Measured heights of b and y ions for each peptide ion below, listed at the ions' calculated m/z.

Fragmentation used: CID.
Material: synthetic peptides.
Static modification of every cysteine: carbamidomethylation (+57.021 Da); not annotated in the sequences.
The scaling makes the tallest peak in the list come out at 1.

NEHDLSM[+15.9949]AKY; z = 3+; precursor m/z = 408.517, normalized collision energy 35
182.081 / 0.27 y(1)
191.079 / 0.01 b(3)²⁺
191.110 / 0.01 y(3)²⁺
244.093 / 0.06 b(2)
248.593 / 0.04 b(4)²⁺
264.628 / 0.41 y(4)²⁺
308.144 / 0.67 y(5)²⁺
310.176 / 0.12 y(2)
348.651 / 0.36 b(6)²⁺
364.686 / 0.15 y(6)²⁺
422.169 / 0.14 b(7)²⁺
422.199 / 0.14 y(7)²⁺
457.687 / 0.04 b(8)²⁺
490.729 / 0.47 y(8)²⁺
496.179 / 0.28 b(4)
521.735 / 0.27 b(9)²⁺
528.249 / 1.00 y(4)
555.250 / 0.23 y(9)²⁺
609.263 / 0.31 b(5)
615.281 / 0.33 y(5)
696.295 / 0.11 b(6)
728.365 / 0.02 y(6)
843.330 / 0.03 b(7)
843.392 / 0.03 y(7)
914.367 / 0.10 b(8)

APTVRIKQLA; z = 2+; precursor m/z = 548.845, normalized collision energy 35
169.097 / 0.03 b(2)
203.139 / 0.05 y(2)
263.161 / 0.01 b(5)²⁺
270.145 / 0.02 b(3)
319.703 / 0.01 b(6)²⁺
331.198 / 0.05 y(3)
364.742 / 0.01 y(6)²⁺
369.213 / 0.02 b(4)
383.750 / 0.03 b(7)²⁺
414.277 / 0.02 y(7)²⁺
447.780 / 0.45 b(8)²⁺
459.293 / 0.17 y(4)
464.801 / 0.09 y(8)²⁺
504.322 / 1.00 b(9)²⁺
513.327 / 0.57 y(9)²⁺
525.314 / 0.12 b(5)
572.377 / 0.07 y(5)
638.398 / 0.11 b(6)
728.478 / 0.09 y(6)
766.493 / 0.50 b(7)
827.546 / 0.07 y(7)
894.552 / 0.13 b(8)
928.594 / 0.12 y(8)
1007.636 / 0.03 b(9)
1025.647 / 0.01 y(9)

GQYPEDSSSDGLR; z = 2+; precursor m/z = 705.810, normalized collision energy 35
288.203 / 0.01 y(2)
345.224 / 0.03 y(3)
349.151 / 0.23 b(3)
361.177 / 0.01 y(7)²⁺
418.691 / 0.01 y(8)²⁺
446.203 / 0.01 b(4)
460.251 / 0.02 y(4)
531.739 / 0.21 y(10)²⁺
547.283 / 0.03 y(5)
575.246 / 0.02 b(5)
613.270 / 0.69 y(11)²⁺
634.315 / 0.04 y(6)
677.299 / 0.01 y(12)²⁺
690.273 / 0.04 b(6)
721.348 / 0.08 y(7)
777.305 / 0.02 b(7)
836.374 / 0.05 y(8)
864.337 / 0.02 b(8)
951.369 / 0.01 b(9)
965.417 / 0.02 y(9)
1062.470 / 1.00 y(10)
1066.396 / 0.02 b(10)
1123.417 / 0.01 b(11)
1225.533 / 0.12 y(11)
1236.501 / 0.02 b(12)

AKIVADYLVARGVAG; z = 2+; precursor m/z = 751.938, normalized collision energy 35
246.145 / 0.01 y(3)
303.166 / 0.01 y(4)
313.223 / 0.05 b(3)
315.190 / 0.01 y(7)²⁺
381.213 / 0.01 b(7)²⁺
412.292 / 0.11 b(4)
453.264 / 0.01 y(9)²⁺
459.267 / 0.16 y(5)
483.329 / 0.10 b(5)
487.289 / 0.01 b(9)²⁺
530.305 / 0.31 y(6)
546.296 / 0.06 y(11)²⁺
598.356 / 0.19 b(6)
600.859 / 0.27 b(11)²⁺
629.369 / 0.42 b(12)²⁺
629.373 / 0.42 y(7)
652.372 / 0.03 y(13)²⁺
678.904 / 0.98 b(13)²⁺
714.422 / 1.00 b(14)²⁺
716.420 / 0.10 y(14)²⁺
742.457 / 0.18 y(8)
761.419 / 0.06 b(7)
874.503 / 0.17 b(8)
905.520 / 0.24 y(9)
973.572 / 0.17 b(9)
1020.547 / 0.21 y(10)
1044.609 / 0.15 b(10)
1091.584 / 0.38 y(11)
1190.653 / 0.24 y(12)
1200.710 / 0.09 b(11)
1257.731 / 0.03 b(12)
1303.737 / 0.19 y(13)
1356.800 / 0.01 b(13)

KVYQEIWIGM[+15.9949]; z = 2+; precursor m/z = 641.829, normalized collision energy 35
223.075 / 0.43 y(2)
228.171 / 0.01 b(2)
336.159 / 0.35 y(3)
391.234 / 0.05 b(3)
474.253 / 0.04 b(7)²⁺
519.293 / 0.06 b(4)
522.238 / 0.87 y(4)
530.795 / 0.02 b(8)²⁺
559.306 / 0.04 b(9)²⁺
635.322 / 0.01 y(5)
648.335 / 0.06 b(5)
761.419 / 0.93 b(6)
764.365 / 0.07 y(6)
892.423 / 0.05 y(7)
947.499 / 0.49 b(7)
1055.487 / 0.04 y(8)
1060.583 / 1.00 b(8)
1117.604 / 0.18 b(9)
1154.555 / 0.01 y(9)

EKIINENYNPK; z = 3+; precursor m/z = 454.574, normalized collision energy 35
129.576 / 0.02 b(2)²⁺
147.113 / 0.03 y(1)
179.608 / 0.01 y(3)²⁺
186.118 / 0.02 b(3)²⁺
244.166 / 0.39 y(2)
258.145 / 0.05 b(2)
261.140 / 0.08 y(4)²⁺
318.161 / 0.19 y(5)²⁺
358.208 / 0.42 y(3)
364.203 / 0.05 b(6)²⁺
371.229 / 0.06 b(3)
382.682 / 0.30 y(6)²⁺
421.224 / 0.11 b(7)²⁺
439.704 / 0.79 y(7)²⁺
484.313 / 0.06 b(4)
496.246 / 0.08 y(8)²⁺
521.272 / 1.00 y(4)
552.788 / 0.16 y(9)²⁺
559.777 / 0.03 b(9)²⁺
608.304 / 0.08 b(10)²⁺
616.835 / 0.11 y(10)²⁺
635.315 / 0.68 y(5)
727.398 / 0.02 b(6)
764.357 / 0.12 y(6)
841.441 / 0.01 b(7)
878.400 / 0.01 y(7)

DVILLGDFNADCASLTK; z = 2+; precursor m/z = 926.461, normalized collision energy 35
328.187 / 0.15 b(3)
361.245 / 0.05 y(3)
433.208 / 0.01 y(8)²⁺
441.271 / 0.25 b(4)
448.277 / 0.12 y(4)
490.229 / 0.01 y(9)²⁺
519.314 / 0.05 y(5)
554.355 / 0.24 b(5)
611.376 / 0.08 b(6)
621.277 / 0.01 y(11)²⁺
649.788 / 0.01 y(12)²⁺
679.344 / 0.10 y(6)
706.330 / 0.06 y(13)²⁺
726.403 / 0.07 b(7)
762.872 / 0.29 y(14)²⁺
794.371 / 0.22 y(7)
819.414 / 0.23 y(15)²⁺
865.408 / 0.18 y(8)
868.948 / 0.01 y(16)²⁺
873.472 / 0.19 b(8)
979.451 / 0.29 y(9)
987.515 / 0.07 b(9)
1058.552 / 0.17 b(10)
1126.520 / 0.21 y(10)
1173.579 / 0.06 b(11)
1241.547 / 0.22 y(11)
1298.568 / 1.00 y(12)
1333.609 / 0.04 b(12)
1404.646 / 0.09 b(13)
1411.652 / 0.21 y(13)
1491.678 / 0.07 b(14)
1524.736 / 0.06 y(14)
1604.762 / 0.07 b(15)
1637.820 / 0.01 y(15)
1705.810 / 0.06 b(16)

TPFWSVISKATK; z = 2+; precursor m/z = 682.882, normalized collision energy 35
199.108 / 0.03 b(2)
248.160 / 0.08 y(2)
319.198 / 0.12 y(3)
324.208 / 0.03 y(6)²⁺
346.176 / 0.25 b(3)
417.258 / 0.44 y(8)²⁺
447.293 / 0.11 y(4)
510.298 / 0.07 y(9)²⁺
523.787 / 0.03 b(9)²⁺
532.255 / 0.22 b(4)
534.325 / 0.30 y(5)
559.306 / 0.04 b(10)²⁺
583.832 / 0.97 y(10)²⁺
609.830 / 0.12 b(11)²⁺
619.287 / 0.18 b(5)
632.358 / 0.34 y(11)²⁺
647.409 / 0.42 y(6)
718.356 / 0.11 b(6)
746.477 / 0.27 y(7)
831.440 / 0.08 b(7)
833.509 / 1.00 y(8)
918.472 / 0.06 b(8)
1019.588 / 0.48 y(9)
1046.567 / 0.06 b(9)
1117.604 / 0.13 b(10)
1166.657 / 0.24 y(10)
1218.652 / 0.18 b(11)
1263.710 / 0.01 y(11)

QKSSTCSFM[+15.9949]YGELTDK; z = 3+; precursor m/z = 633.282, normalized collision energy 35
182.097 / 0.01 y(3)²⁺
257.161 / 0.04 b(2)
262.140 / 0.18 y(2)
303.161 / 0.02 y(5)²⁺
344.193 / 0.06 b(3)
346.655 / 0.03 b(6)²⁺
363.187 / 0.21 y(3)
390.171 / 0.16 b(7)²⁺
413.203 / 0.21 y(7)²⁺
431.225 / 0.09 b(4)
463.705 / 0.13 b(8)²⁺
476.271 / 0.26 y(4)
486.721 / 0.38 y(8)²⁺
532.273 / 0.21 b(5)
537.223 / 0.59 b(9)²⁺
560.255 / 0.59 y(9)²⁺
603.771 / 0.64 y(10)²⁺
605.314 / 0.90 y(5)
618.755 / 0.96 b(10)²⁺
662.336 / 0.79 y(6)
683.786 / 0.24 y(11)²⁺
692.303 / 0.23 b(6)
711.787 / 0.16 b(12)²⁺
734.310 / 0.21 y(12)²⁺
768.329 / 0.27 b(13)²⁺
777.826 / 0.14 y(13)²⁺
779.335 / 0.16 b(7)
818.853 / 0.65 b(14)²⁺
821.342 / 0.33 y(14)²⁺
825.399 / 1.00 y(7)
876.366 / 0.45 b(15)²⁺
885.390 / 0.22 y(15)²⁺
926.404 / 0.18 b(8)
972.434 / 0.53 y(8)
1073.439 / 0.05 b(9)
1119.503 / 0.17 y(9)
1206.535 / 0.05 y(10)
1366.565 / 0.02 y(11)

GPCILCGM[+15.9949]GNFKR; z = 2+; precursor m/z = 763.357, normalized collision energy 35
303.214 / 0.08 y(2)
315.112 / 0.28 b(3)
413.205 / 0.04 y(7)²⁺
428.196 / 0.19 b(4)
450.282 / 0.23 y(3)
493.221 / 0.13 y(8)²⁺
541.280 / 0.39 b(5)
564.325 / 0.13 y(4)
606.305 / 0.94 y(10)²⁺
621.347 / 0.43 y(5)
676.301 / 0.20 b(12)²⁺
686.320 / 0.33 y(11)²⁺
701.311 / 0.58 b(6)
734.846 / 0.13 y(12)²⁺
758.332 / 0.02 b(7)
825.404 / 0.77 y(7)
905.368 / 0.06 b(8)
962.389 / 0.06 b(9)
985.434 / 1.00 y(8)
1098.518 / 0.78 y(9)
1211.602 / 0.16 y(10)
1223.501 / 0.06 b(11)
1351.596 / 0.27 b(12)
1371.633 / 0.06 y(11)

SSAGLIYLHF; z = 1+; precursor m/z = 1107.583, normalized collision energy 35
416.214 / 0.11 b(5)
416.229 / 0.11 y(3)
529.298 / 0.06 b(6)
579.293 / 0.30 y(4)
692.361 / 0.28 b(7)
692.377 / 0.28 y(5)
805.445 / 0.17 b(8)
805.461 / 0.17 y(6)
862.482 / 0.10 y(7)
933.519 / 0.09 y(8)
942.504 / 1.00 b(9)
1020.551 / 0.02 y(9)

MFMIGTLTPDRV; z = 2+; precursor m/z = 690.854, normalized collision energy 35
274.187 / 0.03 y(2)
279.116 / 0.15 b(2)
350.703 / 0.01 y(6)²⁺
389.214 / 0.02 y(3)
401.227 / 0.01 y(7)²⁺
410.157 / 0.32 b(3)
486.267 / 0.97 y(4)
486.280 / 0.97 y(9)²⁺
523.241 / 0.20 b(4)
551.800 / 0.17 y(10)²⁺
580.262 / 0.09 b(5)
587.315 / 1.00 y(5)
625.334 / 0.07 y(11)²⁺
632.315 / 0.40 b(11)²⁺
700.399 / 0.26 y(6)
794.394 / 0.33 b(7)
801.446 / 0.20 y(7)
858.468 / 0.75 y(8)
895.442 / 0.39 b(8)
971.552 / 0.24 y(9)
992.494 / 0.01 b(9)
1102.593 / 0.16 y(10)
1107.521 / 0.01 b(10)
1249.661 / 0.01 y(11)
1263.622 / 0.01 b(11)

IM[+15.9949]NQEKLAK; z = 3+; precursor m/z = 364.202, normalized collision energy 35
147.113 / 0.08 y(1)
166.121 / 0.01 y(3)²⁺
218.150 / 0.07 y(2)
230.168 / 0.02 y(4)²⁺
261.127 / 0.09 b(2)
294.689 / 0.04 y(5)²⁺
331.234 / 0.09 y(3)
358.719 / 0.63 y(6)²⁺
375.170 / 0.03 b(3)
380.687 / 0.01 b(6)²⁺
415.740 / 0.86 y(7)²⁺
437.229 / 0.12 b(7)²⁺
472.747 / 0.14 b(8)²⁺
489.258 / 1.00 y(8)²⁺
503.228 / 0.04 b(4)
588.372 / 0.02 y(5)
632.271 / 0.02 b(5)
716.430 / 0.01 y(6)
760.366 / 0.01 b(6)

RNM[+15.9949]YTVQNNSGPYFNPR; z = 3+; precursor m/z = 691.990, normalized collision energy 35
209.597 / 0.01 b(3)²⁺
267.145 / 0.02 y(4)²⁺
271.151 / 0.01 b(2)
272.172 / 0.33 y(2)
341.652 / 0.02 b(5)²⁺
348.677 / 0.01 y(5)²⁺
386.215 / 0.58 y(3)
391.187 / 0.04 b(6)²⁺
397.203 / 0.51 y(6)²⁺
418.187 / 0.04 b(3)
425.714 / 0.20 y(7)²⁺
455.216 / 0.07 b(7)²⁺
469.230 / 0.11 y(8)²⁺
512.237 / 0.16 b(8)²⁺
526.251 / 0.12 y(9)²⁺
533.283 / 0.35 y(4)
569.259 / 0.53 b(9)²⁺
581.250 / 0.12 b(4)
583.273 / 0.18 y(10)²⁺
612.775 / 0.83 b(10)²⁺
641.286 / 0.31 b(11)²⁺
647.302 / 0.42 y(11)²⁺
682.298 / 0.35 b(5)
696.346 / 0.04 y(5)
747.360 / 0.05 y(13)²⁺
771.344 / 0.16 b(13)²⁺
781.366 / 0.53 b(6)
793.399 / 0.78 y(6)
828.892 / 0.07 y(14)²⁺
844.878 / 0.69 b(14)²⁺
850.421 / 1.00 y(7)
901.899 / 0.79 b(15)²⁺
902.410 / 0.79 y(15)²⁺
909.425 / 0.33 b(7)
937.453 / 0.46 y(8)
1023.468 / 0.14 b(8)
1051.496 / 0.09 y(9)
1137.511 / 0.08 b(9)
1165.538 / 0.10 y(10)
1224.543 / 0.09 b(10)
1281.564 / 0.13 b(11)
1293.597 / 0.03 y(11)